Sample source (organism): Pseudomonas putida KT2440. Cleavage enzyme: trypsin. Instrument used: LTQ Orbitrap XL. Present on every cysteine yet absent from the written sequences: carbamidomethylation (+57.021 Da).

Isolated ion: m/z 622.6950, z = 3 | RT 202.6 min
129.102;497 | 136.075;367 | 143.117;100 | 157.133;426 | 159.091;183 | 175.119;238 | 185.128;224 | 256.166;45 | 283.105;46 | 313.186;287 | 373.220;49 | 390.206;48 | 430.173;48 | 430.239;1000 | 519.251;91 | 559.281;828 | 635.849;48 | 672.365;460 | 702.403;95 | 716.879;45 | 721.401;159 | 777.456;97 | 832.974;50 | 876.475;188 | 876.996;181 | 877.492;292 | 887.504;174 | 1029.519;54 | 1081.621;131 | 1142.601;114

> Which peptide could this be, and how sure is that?
* IAQLGLKLDELLEGPTR | firm, 99%

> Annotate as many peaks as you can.
157.133 -> a(2) | 175.119 -> y(1) | 185.128 -> b(2) | 313.186 -> b(3) | 373.220 -> y(3) | 430.239 -> y(4) | 559.281 -> y(5) | 635.849 -> y(11)²⁺ | 672.365 -> y(6) | 876.996 -> y(16)²⁺ | 877.492 -> y(16)²⁺ isotope | 1029.519 -> y(9) | 1081.621 -> b(10) | 1142.601 -> y(10)